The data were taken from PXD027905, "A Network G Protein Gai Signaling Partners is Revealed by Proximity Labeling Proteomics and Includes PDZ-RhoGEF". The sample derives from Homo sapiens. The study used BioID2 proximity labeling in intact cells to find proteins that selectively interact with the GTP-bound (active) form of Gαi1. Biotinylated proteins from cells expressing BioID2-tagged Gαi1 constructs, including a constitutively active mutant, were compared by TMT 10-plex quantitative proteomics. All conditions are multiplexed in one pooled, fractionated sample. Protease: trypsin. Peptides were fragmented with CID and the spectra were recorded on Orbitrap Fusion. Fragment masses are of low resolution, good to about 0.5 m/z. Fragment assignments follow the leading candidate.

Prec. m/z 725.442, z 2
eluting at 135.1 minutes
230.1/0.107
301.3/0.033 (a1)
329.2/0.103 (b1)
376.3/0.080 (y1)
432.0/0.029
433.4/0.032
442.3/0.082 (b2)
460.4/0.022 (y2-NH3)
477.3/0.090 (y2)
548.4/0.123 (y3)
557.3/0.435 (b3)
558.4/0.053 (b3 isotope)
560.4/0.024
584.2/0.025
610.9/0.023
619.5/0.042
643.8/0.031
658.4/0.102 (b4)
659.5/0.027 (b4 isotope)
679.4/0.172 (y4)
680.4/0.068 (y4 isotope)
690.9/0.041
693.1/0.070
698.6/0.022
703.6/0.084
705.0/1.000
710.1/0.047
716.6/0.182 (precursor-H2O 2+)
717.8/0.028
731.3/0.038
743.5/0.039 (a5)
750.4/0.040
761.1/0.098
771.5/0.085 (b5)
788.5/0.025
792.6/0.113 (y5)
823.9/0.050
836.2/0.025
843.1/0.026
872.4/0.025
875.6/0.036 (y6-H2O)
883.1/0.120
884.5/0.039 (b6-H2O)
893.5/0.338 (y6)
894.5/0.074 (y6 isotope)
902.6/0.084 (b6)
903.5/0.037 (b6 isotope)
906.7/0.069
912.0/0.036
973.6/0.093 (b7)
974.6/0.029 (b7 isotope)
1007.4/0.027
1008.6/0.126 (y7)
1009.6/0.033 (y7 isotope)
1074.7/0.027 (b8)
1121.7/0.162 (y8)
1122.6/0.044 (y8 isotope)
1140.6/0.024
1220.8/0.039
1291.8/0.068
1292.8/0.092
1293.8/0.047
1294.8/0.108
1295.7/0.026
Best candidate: (+229.16)-VLDTIMATK(+229.16)
Confidence in the match: 99%
Also possible: -
Modifications: a TMT 6/10/11-plex tag on the N-terminus and a TMT 6/10/11-plex tag on K9 | Protein's organism: Homo sapiens | Residues the ladder does not order: none